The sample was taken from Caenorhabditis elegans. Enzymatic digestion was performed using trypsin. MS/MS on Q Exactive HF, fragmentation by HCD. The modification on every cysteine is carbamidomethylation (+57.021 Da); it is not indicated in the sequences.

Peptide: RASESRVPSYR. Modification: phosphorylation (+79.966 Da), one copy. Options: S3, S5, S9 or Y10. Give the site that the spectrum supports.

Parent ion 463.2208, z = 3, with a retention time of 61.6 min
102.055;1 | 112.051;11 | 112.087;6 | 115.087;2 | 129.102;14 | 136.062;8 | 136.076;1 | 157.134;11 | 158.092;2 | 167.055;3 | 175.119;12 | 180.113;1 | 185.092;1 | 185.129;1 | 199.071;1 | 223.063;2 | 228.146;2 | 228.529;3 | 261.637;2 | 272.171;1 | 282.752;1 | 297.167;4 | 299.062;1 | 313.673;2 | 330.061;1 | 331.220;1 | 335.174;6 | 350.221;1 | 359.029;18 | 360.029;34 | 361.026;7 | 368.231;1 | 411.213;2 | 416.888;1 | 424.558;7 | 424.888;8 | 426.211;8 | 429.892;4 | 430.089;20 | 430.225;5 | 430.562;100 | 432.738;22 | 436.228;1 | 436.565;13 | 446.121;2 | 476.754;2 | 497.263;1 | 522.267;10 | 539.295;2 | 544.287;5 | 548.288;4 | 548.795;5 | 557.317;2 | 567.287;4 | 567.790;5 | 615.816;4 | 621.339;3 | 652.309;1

Ion(s) y7^2+ at 432.738 and y8^2+ at 497.263: match for S3, no match for S5. y7^2+ at 432.738, y4 at 522.267 and y5 at 621.339 will fit S3 but will not fit S9. S3 accounts for y7^2+ at 432.738, y4 at 522.267 and y5 at 621.339, which Y10 cannot do. S3 carries the modification: RAS[Phospho]ESRVPSYR.

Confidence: 0.99
Fragment ions: 102.055: imm(E), 112.087: imm(R-NH3), 136.076: imm(Y), 158.092: y1-NH3, 175.119: y1, 185.092: int(PS), 228.146: b2, 261.637: y4^2+, 297.167: b3-H3PO4, 335.174: b6-H3PO4^2+, 426.211: b4-H3PO4, 430.562: prec-H3PO4^3+, 432.738: y7^2+, 476.754: b9-H3PO4^2+, 497.263: y8^2+, 522.267: y4, 567.287: y10-H3PO4^2+, 567.790: y10-H3PO4^2+ iso1, 621.339: y5